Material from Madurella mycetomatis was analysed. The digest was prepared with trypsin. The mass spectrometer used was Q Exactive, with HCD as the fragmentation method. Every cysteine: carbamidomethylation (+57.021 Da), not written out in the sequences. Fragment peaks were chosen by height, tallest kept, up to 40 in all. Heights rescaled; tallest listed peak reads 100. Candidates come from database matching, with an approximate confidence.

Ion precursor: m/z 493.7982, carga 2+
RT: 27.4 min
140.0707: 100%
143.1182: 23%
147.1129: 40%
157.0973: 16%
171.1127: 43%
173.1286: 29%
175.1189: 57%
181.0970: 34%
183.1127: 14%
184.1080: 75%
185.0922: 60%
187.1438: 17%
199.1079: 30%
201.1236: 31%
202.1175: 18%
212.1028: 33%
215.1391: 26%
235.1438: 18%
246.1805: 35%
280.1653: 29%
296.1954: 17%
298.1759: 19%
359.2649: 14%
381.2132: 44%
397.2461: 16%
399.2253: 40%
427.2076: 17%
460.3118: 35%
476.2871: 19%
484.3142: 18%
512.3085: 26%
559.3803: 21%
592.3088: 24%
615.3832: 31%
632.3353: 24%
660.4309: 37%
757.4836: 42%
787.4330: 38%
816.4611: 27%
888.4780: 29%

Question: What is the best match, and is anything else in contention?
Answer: QTPTVTLVK
Estimated probability: 99%

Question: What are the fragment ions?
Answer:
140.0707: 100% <?>
143.1182: 23% <?>
147.1129: 40% <y(1)>
157.0973: 16% <?>
171.1127: 43% <?>
173.1286: 29% <?>
175.1189: 57% <?>
181.0970: 34% <?>
183.1127: 14% <?>
184.1080: 75% <?>
185.0922: 60% <?>
187.1438: 17% <?>
199.1079: 30% <?>
201.1236: 31% <?>
202.1175: 18% <a(2)>
212.1028: 33% <b(2)-H2O>
215.1391: 26% <?>
235.1438: 18% <?>
246.1805: 35% <y(2)>
280.1653: 29% <int. PTV-H2O>
296.1954: 17% <?>
298.1759: 19% <int. PTV>
359.2649: 14% <y(3)>
381.2132: 44% <?>
397.2461: 16% <?>
399.2253: 40% <int. TPTV>
427.2076: 17% <?>
460.3118: 35% <y(4)>
476.2871: 19% <?>
484.3142: 18% <?>
512.3085: 26% <int. PTVTL>
559.3803: 21% <y(5)>
592.3088: 24% <?>
615.3832: 31% <?>
632.3353: 24% <?>
660.4309: 37% <y(6)>
757.4836: 42% <y(7)>
787.4330: 38% <?>
816.4611: 27% <?>
888.4780: 29% <?>

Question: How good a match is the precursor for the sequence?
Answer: m/z calculated: 493.7977. Resulting error: +1.1 ppm.

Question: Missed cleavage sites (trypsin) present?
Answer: No missed sites.

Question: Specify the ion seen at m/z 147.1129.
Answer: m/z 147.1129 corresponds to y(1), i.e. the last residue (K), charge 1+.